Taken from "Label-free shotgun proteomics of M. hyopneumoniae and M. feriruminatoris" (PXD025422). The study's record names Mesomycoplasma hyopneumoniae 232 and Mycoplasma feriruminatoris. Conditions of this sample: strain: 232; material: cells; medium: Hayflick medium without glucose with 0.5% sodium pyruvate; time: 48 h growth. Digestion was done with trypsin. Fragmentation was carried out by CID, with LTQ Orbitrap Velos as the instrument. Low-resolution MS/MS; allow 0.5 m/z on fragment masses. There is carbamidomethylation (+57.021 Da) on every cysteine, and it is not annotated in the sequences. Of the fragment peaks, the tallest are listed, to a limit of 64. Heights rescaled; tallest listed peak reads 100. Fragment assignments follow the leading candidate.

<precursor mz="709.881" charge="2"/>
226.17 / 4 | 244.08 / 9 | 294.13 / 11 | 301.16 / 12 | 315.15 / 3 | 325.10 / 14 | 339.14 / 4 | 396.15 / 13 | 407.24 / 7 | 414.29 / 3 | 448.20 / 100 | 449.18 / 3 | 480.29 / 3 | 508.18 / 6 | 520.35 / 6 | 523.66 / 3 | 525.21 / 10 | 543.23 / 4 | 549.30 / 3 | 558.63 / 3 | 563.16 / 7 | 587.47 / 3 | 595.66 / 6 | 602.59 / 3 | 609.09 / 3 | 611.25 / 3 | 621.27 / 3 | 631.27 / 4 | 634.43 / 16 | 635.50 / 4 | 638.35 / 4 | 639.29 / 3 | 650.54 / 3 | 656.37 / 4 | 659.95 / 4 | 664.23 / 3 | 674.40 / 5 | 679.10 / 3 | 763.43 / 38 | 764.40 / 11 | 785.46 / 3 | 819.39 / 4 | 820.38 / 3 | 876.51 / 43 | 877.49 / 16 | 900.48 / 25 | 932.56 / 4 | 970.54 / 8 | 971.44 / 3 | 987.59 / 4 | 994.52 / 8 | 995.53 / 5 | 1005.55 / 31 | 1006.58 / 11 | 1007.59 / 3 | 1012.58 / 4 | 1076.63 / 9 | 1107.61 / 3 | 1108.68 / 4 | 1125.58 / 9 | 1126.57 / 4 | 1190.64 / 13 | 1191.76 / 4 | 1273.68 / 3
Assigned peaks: 294.13 y2, 407.24 y3, 520.35 y4, 634.43 y5, 763.43 y6, 876.51 y7, 1005.55 y8, 1076.63 y9, 1190.64 y10, 414.29 b4, 543.23 b5, 656.37 b6, 785.46 b7, 1012.58 b9, 1125.58 b10, 987.59 y8-18, 325.10 b3-18, 396.15 b4-18, 525.21 b5-18, 638.35 b6-18, 994.52 b9-18, 1107.61 b10-18, 315.15 a3, 635.50 y5 13C, 764.40 y6 13C, 877.49 y7 13C, 1006.58 y8 13C, 1126.57 b10 13C, 1191.76 y10 13C
Leading candidate: EVNAELENLIFK
Assignment confidence: near certain, 99%
Could also be: none
Monoisotopic mass: 1417.7453 Da
Intensity explained: 54%
Bonds covered: 9 of 11
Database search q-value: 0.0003